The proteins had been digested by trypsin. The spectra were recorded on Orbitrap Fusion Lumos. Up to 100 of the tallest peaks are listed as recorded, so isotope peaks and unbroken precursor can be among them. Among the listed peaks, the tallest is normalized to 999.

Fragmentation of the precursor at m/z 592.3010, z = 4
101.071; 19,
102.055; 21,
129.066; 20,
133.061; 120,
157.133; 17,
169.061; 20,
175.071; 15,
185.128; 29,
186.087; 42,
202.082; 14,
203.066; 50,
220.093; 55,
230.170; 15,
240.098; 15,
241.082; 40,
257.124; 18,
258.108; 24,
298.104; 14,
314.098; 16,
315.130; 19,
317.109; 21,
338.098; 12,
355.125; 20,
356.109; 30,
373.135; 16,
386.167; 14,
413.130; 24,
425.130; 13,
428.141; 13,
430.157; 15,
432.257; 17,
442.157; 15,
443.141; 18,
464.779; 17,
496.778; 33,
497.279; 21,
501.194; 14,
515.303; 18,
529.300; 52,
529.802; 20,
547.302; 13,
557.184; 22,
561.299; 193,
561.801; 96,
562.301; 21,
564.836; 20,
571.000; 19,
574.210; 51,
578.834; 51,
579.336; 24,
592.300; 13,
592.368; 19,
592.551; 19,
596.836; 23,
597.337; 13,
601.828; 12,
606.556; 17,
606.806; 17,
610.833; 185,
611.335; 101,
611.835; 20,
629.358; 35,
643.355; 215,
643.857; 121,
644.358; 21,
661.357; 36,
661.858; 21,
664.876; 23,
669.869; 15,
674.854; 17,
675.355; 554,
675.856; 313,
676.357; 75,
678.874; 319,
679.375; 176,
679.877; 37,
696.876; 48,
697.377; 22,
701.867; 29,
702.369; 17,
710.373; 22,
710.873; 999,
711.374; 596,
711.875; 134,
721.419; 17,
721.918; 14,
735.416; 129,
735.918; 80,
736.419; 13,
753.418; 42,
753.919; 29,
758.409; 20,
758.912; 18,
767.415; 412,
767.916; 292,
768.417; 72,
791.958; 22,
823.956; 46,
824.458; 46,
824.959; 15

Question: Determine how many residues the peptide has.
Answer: It contains 17 residues.

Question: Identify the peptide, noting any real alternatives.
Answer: (tmt)-M(ox)K(tmt)EEEVEALLAGQEDSN (high)

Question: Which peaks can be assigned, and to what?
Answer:
y1 133.061
y2 220.093
b3++ 432.257
b4++ 496.778
b5++ 561.299
b6++ 610.833
b7++ 675.355
b8++ 710.873
b9++ 767.415
b10++ 823.956
y2-H2O 202.082
y2-NH3 203.066
y3-H2O 317.109
y5-H2O 574.210
b6-H2O++ 601.828
b8-H2O++ 701.867
b9-H2O++ 758.409
parent++++ 592.300
internal AG 129.066
internal AL-CO 157.133
internal AL 185.128
internal GQ 186.087
internal QE-H2O 240.098
internal AGQ 257.124
internal QE 258.108
internal GQE 315.130
internal QED-H2O 355.125
internal QED 373.135
internal AGQE 386.167
internal GQED 430.157
immonium Q 101.071
immonium E 102.055
intact tag 230.170
b4++ isotope 497.279
b5++ isotope 561.801
b5++ 2nd isotope 562.301
parent++++ isotope 592.551
b6++ isotope 611.335
b6++ 2nd isotope 611.835
b7++ isotope 675.856
b7++ 2nd isotope 676.357
b8-H2O++ isotope 702.369
b8++ isotope 711.374
b8++ 2nd isotope 711.875
b9-H2O++ isotope 758.912
b9++ isotope 767.916
b9++ 2nd isotope 768.417
b10++ isotope 824.458
b10++ 2nd isotope 824.959

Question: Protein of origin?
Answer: Myosin light chain 1/3, skeletal muscle isoform (Myl1, P05977), residues 157 to 173.

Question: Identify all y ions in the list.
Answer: y1 and y2.

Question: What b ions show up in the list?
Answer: b3, b4, b5, b6, b7, b8, b9 and b10.